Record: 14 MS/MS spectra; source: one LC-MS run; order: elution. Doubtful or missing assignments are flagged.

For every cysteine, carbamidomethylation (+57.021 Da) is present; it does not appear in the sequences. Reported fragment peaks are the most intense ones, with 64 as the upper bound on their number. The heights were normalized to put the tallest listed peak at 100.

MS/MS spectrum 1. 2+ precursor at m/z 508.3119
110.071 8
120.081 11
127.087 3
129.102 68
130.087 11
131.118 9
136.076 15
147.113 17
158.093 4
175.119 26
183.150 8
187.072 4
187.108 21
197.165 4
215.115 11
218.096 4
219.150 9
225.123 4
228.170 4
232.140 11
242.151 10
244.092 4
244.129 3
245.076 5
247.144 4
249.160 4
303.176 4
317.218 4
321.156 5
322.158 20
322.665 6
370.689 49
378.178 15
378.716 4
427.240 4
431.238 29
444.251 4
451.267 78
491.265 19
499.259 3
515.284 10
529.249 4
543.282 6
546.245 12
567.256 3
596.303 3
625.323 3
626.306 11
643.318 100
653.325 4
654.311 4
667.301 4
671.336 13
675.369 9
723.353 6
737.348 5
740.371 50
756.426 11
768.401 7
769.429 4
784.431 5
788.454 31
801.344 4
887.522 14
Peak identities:
147.113: y1 +K
317.218: y3 +GI
675.369: y7
788.454: y8 +L
887.522: y9 +V
228.170: b2 +KV
756.426: b8
378.716: b8++
129.102: y1-H2O
130.087: y1-NH3
Peptide call: KVLETGAGIK
Confidence: 0.90
Modified residues: none | Monoisotopic mass: 1014.6073 Da | Bond coverage: 6 of 9 | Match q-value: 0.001 | Organism: Bombyx mori

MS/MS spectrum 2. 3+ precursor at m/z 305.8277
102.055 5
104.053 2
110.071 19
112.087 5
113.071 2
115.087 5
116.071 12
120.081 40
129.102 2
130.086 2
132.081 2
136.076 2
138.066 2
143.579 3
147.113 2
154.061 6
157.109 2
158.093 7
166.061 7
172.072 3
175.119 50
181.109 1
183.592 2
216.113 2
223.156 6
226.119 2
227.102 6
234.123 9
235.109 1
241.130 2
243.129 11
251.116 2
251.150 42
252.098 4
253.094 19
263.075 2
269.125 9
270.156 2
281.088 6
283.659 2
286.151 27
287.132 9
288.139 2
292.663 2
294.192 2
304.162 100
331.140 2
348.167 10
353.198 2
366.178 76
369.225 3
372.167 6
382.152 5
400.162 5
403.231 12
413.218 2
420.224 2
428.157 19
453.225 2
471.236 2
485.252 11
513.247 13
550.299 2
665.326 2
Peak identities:
175.119: y1 +R
304.162: y2 +E
403.231: y3 +V
550.299: y4 +F
665.326: y5 +D
251.150: b2 +LH
366.178: b3 +D
183.592: b3++
513.247: b4 +F
157.109: y1-H2O
158.093: y1-NH3
286.151: y2-H2O
287.132: y2-NH3
143.579: y2-H2O++
348.167: b3-H2O
223.156: a2
485.252: a4
253.094: internal-HD
400.162: internal-HDF
102.055: E immonium
110.071: H immonium
112.087: R-NH3 immonium
120.081: F immonium
Peptide call: LHDFVER
Confidence: 0.99
Modified residues: none | Monoisotopic mass: 914.4610 Da | Bond coverage: 5 of 6 | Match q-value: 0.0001

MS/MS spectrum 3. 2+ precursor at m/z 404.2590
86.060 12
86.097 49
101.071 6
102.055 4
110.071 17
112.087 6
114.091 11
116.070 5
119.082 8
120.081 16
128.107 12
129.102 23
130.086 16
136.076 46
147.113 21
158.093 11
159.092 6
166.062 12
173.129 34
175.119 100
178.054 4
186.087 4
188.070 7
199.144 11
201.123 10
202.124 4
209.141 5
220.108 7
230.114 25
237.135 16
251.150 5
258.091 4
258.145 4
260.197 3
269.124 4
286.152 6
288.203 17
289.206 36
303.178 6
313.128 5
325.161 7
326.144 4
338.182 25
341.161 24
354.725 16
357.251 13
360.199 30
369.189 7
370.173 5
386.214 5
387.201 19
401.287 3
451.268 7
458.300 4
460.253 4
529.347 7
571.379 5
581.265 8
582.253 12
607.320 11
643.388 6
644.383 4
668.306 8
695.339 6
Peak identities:
147.113: y1 +K
260.197: y2 +L
357.251: y3 +P
458.300: y4 +T
571.379: y5 +L
354.725: y6++ +H
237.135: b2 +VH
451.268: b4 +LT
129.102: y1-H2O
130.086: y1-NH3
643.388: b6-H2O
209.141: a2
86.097: L/I immonium
110.071: H immonium
Peptide call: VHLTPLK
Confidence: 0.99
Modified residues: none | Monoisotopic mass: 806.5014 Da | Bond coverage: 6 of 6 | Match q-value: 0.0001 | Organism: Bombyx mori

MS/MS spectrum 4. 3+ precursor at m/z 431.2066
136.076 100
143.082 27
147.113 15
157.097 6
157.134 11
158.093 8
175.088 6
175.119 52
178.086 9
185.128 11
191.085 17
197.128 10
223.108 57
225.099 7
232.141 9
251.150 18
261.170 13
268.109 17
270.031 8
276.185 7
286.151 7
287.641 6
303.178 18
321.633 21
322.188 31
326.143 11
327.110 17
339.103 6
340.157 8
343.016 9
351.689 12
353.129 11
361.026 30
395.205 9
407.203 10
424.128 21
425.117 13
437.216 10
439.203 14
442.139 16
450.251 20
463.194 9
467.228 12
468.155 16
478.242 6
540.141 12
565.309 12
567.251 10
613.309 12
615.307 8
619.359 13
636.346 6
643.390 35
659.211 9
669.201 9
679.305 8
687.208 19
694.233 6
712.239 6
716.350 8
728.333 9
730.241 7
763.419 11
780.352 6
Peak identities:
175.119: y1 +R
303.178: y2 +Q
450.251: y3 +F
613.309: y4 +Y
728.333: y5 +D
251.150: b2 +LH
467.228: b4 +SE
679.305: b6 +PD
340.157: b6++
158.093: y1-NH3
286.151: y2-NH3
136.076: Y immonium
Peptide call: LHSEPDYFQR
Confidence: 0.99
Modified residues: none | Monoisotopic mass: 1290.5993 Da | Bond coverage: 7 of 9 | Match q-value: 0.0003 | Organism: Bombyx mori

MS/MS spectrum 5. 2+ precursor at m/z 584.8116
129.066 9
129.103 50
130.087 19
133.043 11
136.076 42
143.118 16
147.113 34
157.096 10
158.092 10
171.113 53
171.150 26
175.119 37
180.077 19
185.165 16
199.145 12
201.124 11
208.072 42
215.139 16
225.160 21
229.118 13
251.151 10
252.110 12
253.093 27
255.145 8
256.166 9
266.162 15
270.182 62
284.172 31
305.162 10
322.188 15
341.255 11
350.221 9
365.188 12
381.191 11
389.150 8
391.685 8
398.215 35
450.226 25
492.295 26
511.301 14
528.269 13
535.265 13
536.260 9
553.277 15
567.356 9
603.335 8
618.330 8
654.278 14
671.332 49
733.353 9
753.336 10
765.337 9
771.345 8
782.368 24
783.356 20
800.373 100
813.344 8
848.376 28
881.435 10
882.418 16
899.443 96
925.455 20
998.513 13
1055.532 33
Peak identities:
147.113: y1 +K
284.172: y2 +H
398.215: y3 +N
511.301: y4 +I
671.332: y5 +C
800.373: y6 +E
899.443: y7 +V
450.226: y7++
998.513: y8 +V
1055.532: y9 +G
528.269: y9++
171.113: b2 +LG
270.182: b3 +V
129.103: y1-H2O
130.087: y1-NH3
266.162: y2-H2O
381.191: y3-NH3
782.368: y6-H2O
391.685: y6-H2O++
881.435: y7-H2O
882.418: y7-NH3
143.118: a2
157.096: internal-GV
171.150: internal-VV-CO
199.145: internal-VV
201.124: internal-VE-CO
229.118: internal-VE
252.110: internal-NH
256.166: internal-GVV
389.150: internal-VEC
133.043: C(cam) immonium
Peptide call: LGVVECINHK
Confidence: 0.99
Modified residues: only the fixed ones | Monoisotopic mass: 1167.6070 Da | Bond coverage: 9 of 9 | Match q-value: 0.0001 | Organism: Bombyx mori

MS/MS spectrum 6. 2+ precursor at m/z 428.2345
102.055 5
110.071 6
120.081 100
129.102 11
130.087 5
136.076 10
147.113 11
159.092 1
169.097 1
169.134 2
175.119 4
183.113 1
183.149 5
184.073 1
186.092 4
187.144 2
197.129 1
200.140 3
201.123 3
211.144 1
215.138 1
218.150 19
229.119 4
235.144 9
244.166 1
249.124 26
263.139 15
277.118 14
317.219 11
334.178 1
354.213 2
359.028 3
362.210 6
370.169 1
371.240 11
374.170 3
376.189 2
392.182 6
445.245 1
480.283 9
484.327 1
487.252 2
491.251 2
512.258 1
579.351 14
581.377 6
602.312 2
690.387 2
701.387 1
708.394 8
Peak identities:
147.113: y1 +K
218.150: y2 +A
317.219: y3 +V
480.283: y4 +Y
579.351: y5 +V
708.394: y6 +E
277.118: b2 +FE
376.189: b3 +V
129.102: y1-H2O
130.087: y1-NH3
200.140: y2-H2O
201.123: y2-NH3
690.387: y6-H2O
249.124: a2
229.119: internal-EV
235.144: internal-VY-CO
263.139: internal-VY
334.178: internal-YVA
362.210: internal-VYV
374.170: internal-EVY-H2O
392.182: internal-EVY
491.251: internal-EVYV
102.055: E immonium
120.081: F immonium
136.076: Y immonium
Peptide call: FEVYVAK
Confidence: 0.99
Modified residues: none | Monoisotopic mass: 854.4538 Da | Bond coverage: 6 of 6 | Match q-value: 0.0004 | Organism: Bombyx mori
Probably co-isolated: TLKGDSVPIPVR [z=3] - y1 175.119, b2 215.138, y3 371.240, y4 484.327, y5 581.377, b6 602.312, b7 701.387

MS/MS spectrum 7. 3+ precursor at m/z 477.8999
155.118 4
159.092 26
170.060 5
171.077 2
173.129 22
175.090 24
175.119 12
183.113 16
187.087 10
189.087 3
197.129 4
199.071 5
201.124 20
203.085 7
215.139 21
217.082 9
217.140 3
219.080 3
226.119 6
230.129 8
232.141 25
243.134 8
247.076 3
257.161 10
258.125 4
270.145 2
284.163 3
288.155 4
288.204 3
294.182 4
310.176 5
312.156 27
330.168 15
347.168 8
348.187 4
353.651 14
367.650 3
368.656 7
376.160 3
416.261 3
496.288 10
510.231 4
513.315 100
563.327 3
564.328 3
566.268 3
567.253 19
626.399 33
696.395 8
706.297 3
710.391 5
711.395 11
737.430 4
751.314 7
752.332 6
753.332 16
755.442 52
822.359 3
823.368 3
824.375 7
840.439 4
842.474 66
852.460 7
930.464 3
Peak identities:
294.182: y2 +KF
930.464: y7
Peptide call: AADMIKEDTYKF
Confidence: 0.60
Not ruled out: something else (0.40)
Probably co-isolated: LSELPQIR [z=2] - y1 175.119, b2 201.124, y2 288.204, b3 330.168, y3 416.261, y4 513.315, y5 626.399, y6 755.442, y7 842.474

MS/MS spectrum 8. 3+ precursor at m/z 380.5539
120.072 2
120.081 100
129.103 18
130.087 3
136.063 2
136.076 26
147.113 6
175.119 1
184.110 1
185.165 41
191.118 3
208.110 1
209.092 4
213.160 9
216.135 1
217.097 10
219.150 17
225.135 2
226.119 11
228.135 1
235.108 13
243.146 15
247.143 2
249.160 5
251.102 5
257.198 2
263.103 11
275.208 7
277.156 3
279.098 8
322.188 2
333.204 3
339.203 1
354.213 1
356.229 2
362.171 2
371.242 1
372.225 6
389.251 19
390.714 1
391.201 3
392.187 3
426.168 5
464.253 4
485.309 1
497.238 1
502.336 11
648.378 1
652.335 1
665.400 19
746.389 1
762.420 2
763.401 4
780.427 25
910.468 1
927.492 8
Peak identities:
147.113: y1 +K
275.208: y2 +K
389.251: y3 +N
502.336: y4 +I
665.400: y5 +Y
333.204: y5++
780.427: y6 +D
390.714: y6++
927.492: y7 +F
464.253: y7++
213.160: b2 +LV
129.103: y1-H2O
130.087: y1-NH3
257.198: y2-H2O
371.242: y3-H2O
372.225: y3-NH3
485.309: y4-NH3
648.378: y5-NH3
762.420: y6-H2O
763.401: y6-NH3
910.468: y7-NH3
185.165: a2
219.150: internal-VF-CO
228.135: internal-IN
235.108: internal-FD-CO
243.146: internal-NK
247.143: internal-VF
249.160: internal-YI-CO
251.102: internal-DY-CO
263.103: internal-FD
277.156: internal-YI
279.098: internal-DY
356.229: internal-INK
362.171: internal-VFD
391.201: internal-YIN
426.168: internal-FDY
120.081: F immonium
136.076: Y immonium
Peptide call: LVFDYINKK
Confidence: 0.99
Modified residues: none | Monoisotopic mass: 1138.6386 Da | Bond coverage: 7 of 8 | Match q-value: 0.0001 | Organism: Bombyx mori

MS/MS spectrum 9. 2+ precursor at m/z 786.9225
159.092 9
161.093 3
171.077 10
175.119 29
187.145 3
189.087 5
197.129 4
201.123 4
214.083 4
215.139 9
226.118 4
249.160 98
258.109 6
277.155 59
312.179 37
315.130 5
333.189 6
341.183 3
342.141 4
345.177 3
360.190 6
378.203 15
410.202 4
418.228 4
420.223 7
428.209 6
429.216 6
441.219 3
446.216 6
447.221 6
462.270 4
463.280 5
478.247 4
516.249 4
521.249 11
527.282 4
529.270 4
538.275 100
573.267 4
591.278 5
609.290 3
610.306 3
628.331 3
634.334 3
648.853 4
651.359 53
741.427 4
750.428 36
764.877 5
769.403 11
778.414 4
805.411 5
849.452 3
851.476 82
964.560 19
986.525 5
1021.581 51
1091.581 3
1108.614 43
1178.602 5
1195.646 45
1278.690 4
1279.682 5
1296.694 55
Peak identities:
175.119: y1 +R
312.179: y2 +H
441.219: y3 +E
538.275: y4 +P
651.359: y5 +L
750.428: y6 +V
851.476: y7 +T
964.560: y8 +L
1021.581: y9 +G
1108.614: y10 +S
1195.646: y11 +S
1296.694: y12 +T
648.853: y12++
277.155: b2 +YL
378.203: b3 +T
609.290: b6 +SSG
521.249: y4-NH3
634.334: y5-NH3
1091.581: y10-NH3
1278.690: y12-H2O
360.190: b3-H2O
447.221: b4-H2O
591.278: b6-H2O
805.411: b8-H2O
249.160: a2
778.414: p-NH3++
161.093: internal-TS-CO
171.077: internal-TS-H2O
187.145: internal-LT-CO
189.087: internal-TS
197.129: internal-LT-H2O
201.123: internal-TV
215.139: internal-LT
345.177: internal-SSGL
Peptide call: YLTSSGLTVLPEHR
Confidence: 0.99
Modified residues: none | Monoisotopic mass: 1571.8308 Da | Bond coverage: 12 of 13 | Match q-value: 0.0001 | Organism: Bombyx mori

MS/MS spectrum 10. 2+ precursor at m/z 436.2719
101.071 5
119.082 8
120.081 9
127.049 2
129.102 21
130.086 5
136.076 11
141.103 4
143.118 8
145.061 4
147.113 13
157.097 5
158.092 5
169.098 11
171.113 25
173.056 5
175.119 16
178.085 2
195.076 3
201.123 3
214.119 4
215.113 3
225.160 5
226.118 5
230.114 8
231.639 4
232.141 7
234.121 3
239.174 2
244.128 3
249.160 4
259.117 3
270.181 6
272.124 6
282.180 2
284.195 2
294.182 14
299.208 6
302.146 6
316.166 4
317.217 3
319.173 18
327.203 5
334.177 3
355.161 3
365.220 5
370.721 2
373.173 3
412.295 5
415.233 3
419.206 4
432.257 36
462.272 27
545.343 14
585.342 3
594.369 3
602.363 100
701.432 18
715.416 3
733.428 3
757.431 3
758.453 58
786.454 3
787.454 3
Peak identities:
175.119: y1 +R
232.141: y2 +G
319.173: y3 +S
432.257: y4 +L
545.343: y5 +L
602.363: y6 +G
701.432: y7 +V
758.453: y8 +G
171.113: b2 +LG
270.181: b3 +V
327.203: b4 +G
158.092: y1-NH3
215.113: y2-NH3
302.146: y3-NH3
415.233: y4-NH3
585.342: y6-NH3
370.721: y8-H2O++
143.118: a2
299.208: a4
127.049: internal-SG-H2O
129.102: internal-GV-CO
145.061: internal-SG
157.097: internal-GV
201.123: internal-LS
214.119: internal-GVG
284.195: internal-GLL
Peptide call: LGVGLLSGR
Confidence: 0.99
Modified residues: none | Monoisotopic mass: 870.5287 Da | Bond coverage: 8 of 8 | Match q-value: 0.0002 | Organism: Bombyx mori
Probably co-isolated: DGVTQAGTLPAFK [z=3] - y1 147.113, b2 173.056, b3 272.124, y2 294.182, y3 365.220, b4 373.173, y4 462.272, y7 733.428

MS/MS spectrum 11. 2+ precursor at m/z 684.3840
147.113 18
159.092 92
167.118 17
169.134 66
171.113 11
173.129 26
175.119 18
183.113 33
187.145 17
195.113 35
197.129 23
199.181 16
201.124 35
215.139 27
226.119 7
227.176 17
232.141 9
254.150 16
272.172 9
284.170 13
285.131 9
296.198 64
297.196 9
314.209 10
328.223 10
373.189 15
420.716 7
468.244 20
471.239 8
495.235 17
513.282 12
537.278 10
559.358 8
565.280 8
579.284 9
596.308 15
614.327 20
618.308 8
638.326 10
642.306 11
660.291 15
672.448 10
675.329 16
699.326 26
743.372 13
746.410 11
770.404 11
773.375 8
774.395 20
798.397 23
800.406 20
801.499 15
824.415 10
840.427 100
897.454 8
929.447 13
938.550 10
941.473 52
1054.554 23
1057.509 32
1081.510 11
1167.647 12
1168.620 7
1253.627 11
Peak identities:
147.113: y1 +K
468.244: y4 +GYT
596.308: y5 +Q
743.372: y6 +F
840.427: y7 +P
420.716: y7++
941.473: y8 +T
471.239: y8++
1054.554: y9 +L
1167.647: y10 +L
201.124: b2 +VT
314.209: b3 +L
579.284: y5-NH3
183.113: b2-H2O
296.198: b3-H2O
173.129: a2
328.223: internal-TLL
373.189: internal-PFQ
Peptide call: VTLLTPFQGYTK
Confidence: 0.99
Modified residues: none | Monoisotopic mass: 1366.7497 Da | Bond coverage: 8 of 11 | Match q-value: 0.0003 | Organism: Bombyx mori

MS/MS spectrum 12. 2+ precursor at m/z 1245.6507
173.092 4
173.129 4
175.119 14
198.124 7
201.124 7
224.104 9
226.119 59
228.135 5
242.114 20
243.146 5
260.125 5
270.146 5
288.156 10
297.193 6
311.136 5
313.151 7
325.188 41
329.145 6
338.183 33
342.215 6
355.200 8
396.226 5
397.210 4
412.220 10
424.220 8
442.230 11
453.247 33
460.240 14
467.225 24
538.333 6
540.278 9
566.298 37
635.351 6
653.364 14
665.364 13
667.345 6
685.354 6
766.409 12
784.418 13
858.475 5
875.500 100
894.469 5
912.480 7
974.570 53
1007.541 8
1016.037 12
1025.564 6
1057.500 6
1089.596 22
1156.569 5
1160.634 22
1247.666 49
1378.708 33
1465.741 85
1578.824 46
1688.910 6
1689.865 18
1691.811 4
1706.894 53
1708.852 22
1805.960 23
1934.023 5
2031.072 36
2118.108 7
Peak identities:
175.119: y1 +R
338.183: y2 +Y
467.225: y3 +E
566.298: y4 +V
665.364: y5 +V
875.500: y7 +PL
974.570: y8 +V
1089.596: y9 +D
1160.634: y10 +A
1247.666: y11 +S
1378.708: y12 +M
1465.741: y13 +S
1578.824: y14 +L
1706.894: y15 +Q
1805.960: y16 +V
1934.023: y17 +Q
2031.072: y18 +P
1016.037: y18++
2118.108: y19 +S
173.092: b2 +AT
260.125: b3 +S
460.240: b5 +LS
685.354: b7 +PQ
784.418: b8 +V
912.480: b9 +Q
1025.564: b10 +L
858.475: y7-NH3
1689.865: y15-NH3
242.114: b3-H2O
355.200: b4-H2O
442.230: b5-H2O
667.345: b7-H2O
766.409: b8-H2O
894.469: b9-H2O
173.129: internal-SL-CO
198.124: internal-PQ-CO
201.124: internal-SL
226.119: internal-PQ
228.135: internal-QV
270.146: internal-SLS-H2O
288.156: internal-SLS
313.151: internal-SPQ
325.188: internal-PQV
412.220: internal-SPQV
453.247: internal-PQVQ
653.364: internal-PQVQLS
Peptide call: ATSLSPQVQLSMSADVPLVVEYR
Confidence: 0.99
Modified residues: none | Monoisotopic mass: 2489.2836 Da | Bond coverage: 20 of 22 | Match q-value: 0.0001 | Organism: Bombyx mori

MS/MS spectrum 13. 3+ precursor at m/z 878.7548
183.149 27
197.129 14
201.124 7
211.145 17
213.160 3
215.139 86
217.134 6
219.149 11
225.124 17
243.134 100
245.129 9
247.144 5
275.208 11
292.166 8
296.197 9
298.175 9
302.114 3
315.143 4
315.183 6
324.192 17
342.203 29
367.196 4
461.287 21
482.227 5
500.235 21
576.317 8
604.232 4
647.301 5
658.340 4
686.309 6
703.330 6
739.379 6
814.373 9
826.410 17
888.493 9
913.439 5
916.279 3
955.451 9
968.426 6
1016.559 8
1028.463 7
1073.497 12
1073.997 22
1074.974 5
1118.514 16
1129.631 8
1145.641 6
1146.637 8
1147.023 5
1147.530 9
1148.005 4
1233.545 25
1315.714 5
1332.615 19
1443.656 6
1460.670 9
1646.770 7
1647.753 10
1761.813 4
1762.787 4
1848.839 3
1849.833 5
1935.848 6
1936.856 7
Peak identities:
275.208: y2 +KK
461.287: y3 +W
576.317: y4 +D
739.379: y5 +Y
826.410: y6 +S
955.451: y7 +E
1118.514: y8 +Y
1233.545: y9 +D
1332.615: y10 +V
1460.670: y11 +Q
1646.770: y12 +W
1935.848: y15 +SSD
968.426: y15++
1073.497: y17++ +PL
1147.023: y18++ +F
243.134: b2 +EL
342.203: b3 +V
1443.656: y11-NH3
225.124: b2-H2O
324.192: b3-H2O
215.139: a2
183.149: internal-PL-CO
201.124: internal-LS
211.145: internal-PL
213.160: internal-LV
217.134: internal-FP-CO
219.149: internal-VF-CO
245.129: internal-FP
247.144: internal-VF
298.175: internal-PLS
302.114: internal-DW
315.143: internal-WQ
315.183: internal-WK
500.235: internal-PLSSD
1073.997: y17++ isotope
1147.530: y18++ isotope
1936.856: y15 isotope
Peptide call: ELVFPLSSDWQVDYESYDWKK
Confidence: 0.99
Modified residues: none | Monoisotopic mass: 2633.2326 Da | Bond coverage: 15 of 20 | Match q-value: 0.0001

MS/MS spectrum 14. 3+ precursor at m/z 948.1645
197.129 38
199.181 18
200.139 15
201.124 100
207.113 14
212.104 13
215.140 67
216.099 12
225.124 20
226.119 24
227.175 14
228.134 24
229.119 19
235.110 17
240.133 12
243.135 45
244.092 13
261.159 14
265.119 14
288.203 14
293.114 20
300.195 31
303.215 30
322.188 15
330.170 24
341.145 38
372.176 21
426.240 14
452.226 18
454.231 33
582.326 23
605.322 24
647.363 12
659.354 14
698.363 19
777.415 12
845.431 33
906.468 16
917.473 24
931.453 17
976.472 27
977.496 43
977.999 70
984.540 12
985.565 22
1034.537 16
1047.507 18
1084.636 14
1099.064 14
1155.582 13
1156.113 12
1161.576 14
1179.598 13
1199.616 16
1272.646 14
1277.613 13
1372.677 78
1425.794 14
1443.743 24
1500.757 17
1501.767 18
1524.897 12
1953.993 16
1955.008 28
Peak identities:
1047.507: y9
1372.677: y12 +PVE
1500.757: y13 +K
1953.993: y17
977.496: y17++
201.124: b2 +SL
300.195: b3 +V
1099.064: b20++
216.099: internal-SAG
330.170: internal-SIE
341.145: internal-PQD
454.231: internal-IPQD
582.326: internal-PQDIK
977.999: y17++ isotope
1501.767: y13 isotope
1955.008: y17 isotope
Peptide call: SLVFSIEIPQDIKPVESAGWVGWER
Confidence: 0.90
Modified residues: none | Monoisotopic mass: 2841.4701 Da | Bond coverage: 7 of 24 | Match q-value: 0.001

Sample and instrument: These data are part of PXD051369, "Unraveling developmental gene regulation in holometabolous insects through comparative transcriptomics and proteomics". The sample derives from Bombyx mori. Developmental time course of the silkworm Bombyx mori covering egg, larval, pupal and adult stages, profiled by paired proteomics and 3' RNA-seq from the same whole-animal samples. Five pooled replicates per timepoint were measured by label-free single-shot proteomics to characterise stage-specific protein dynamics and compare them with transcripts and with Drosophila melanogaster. Recorded for this sample: material: whole animal; time: egg, freshly laid (white); stage: egg. enzyme=trypsin. Instrument and fragmentation method: Orbitrap Exploris 480, HCD.